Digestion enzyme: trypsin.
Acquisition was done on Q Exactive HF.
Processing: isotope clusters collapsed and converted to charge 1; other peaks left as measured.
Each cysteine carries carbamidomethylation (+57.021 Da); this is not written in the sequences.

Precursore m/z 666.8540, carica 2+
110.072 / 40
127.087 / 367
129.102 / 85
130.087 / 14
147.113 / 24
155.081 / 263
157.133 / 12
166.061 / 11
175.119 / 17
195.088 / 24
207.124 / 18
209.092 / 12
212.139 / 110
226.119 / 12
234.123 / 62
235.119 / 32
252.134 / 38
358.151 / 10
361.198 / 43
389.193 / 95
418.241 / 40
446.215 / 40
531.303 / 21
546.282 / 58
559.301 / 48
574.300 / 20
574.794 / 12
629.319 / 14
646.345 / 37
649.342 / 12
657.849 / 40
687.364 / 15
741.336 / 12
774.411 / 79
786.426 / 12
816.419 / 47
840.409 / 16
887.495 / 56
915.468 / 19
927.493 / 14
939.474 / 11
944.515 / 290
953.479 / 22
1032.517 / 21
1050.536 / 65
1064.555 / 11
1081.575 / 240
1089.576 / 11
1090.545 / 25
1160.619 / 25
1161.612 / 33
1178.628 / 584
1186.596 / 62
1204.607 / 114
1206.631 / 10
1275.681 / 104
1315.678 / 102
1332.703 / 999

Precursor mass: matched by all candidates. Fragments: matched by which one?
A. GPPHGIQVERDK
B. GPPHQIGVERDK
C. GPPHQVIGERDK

A
How many b and y ions does each candidate match? 17 for A, 14 for B and 12 for C.

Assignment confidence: 0.99
Interpreted peaks: 147.113 -> y1, 418.241 -> y3, 774.411 -> y6, 887.495 -> y7, 944.515 -> y8, 1081.575 -> y9, 1178.628 -> y10, 1275.681 -> y11, 155.081 -> b2, 252.134 -> b3, 389.193 -> b4, 446.215 -> b5, 559.301 -> b6, 687.364 -> b7, 786.426 -> b8, 915.468 -> b9, 1186.596 -> b11, 129.102 -> y1-H2O, 130.087 -> y1-NH3, 629.319 -> y5-NH3, 927.493 -> y8-NH3, 1064.555 -> y9-NH3, 1160.619 -> y10-H2O, 234.123 -> b3-H2O, 127.087 -> a2, 361.198 -> a4, 531.303 -> a6, 657.849 -> precursor-H2O++, 1332.703 -> precursor, 195.088 -> int. HG, 207.124 -> int. PH-CO, 235.119 -> int. PH, 110.072 -> imm. H, 1161.612 -> y10-H2O isotope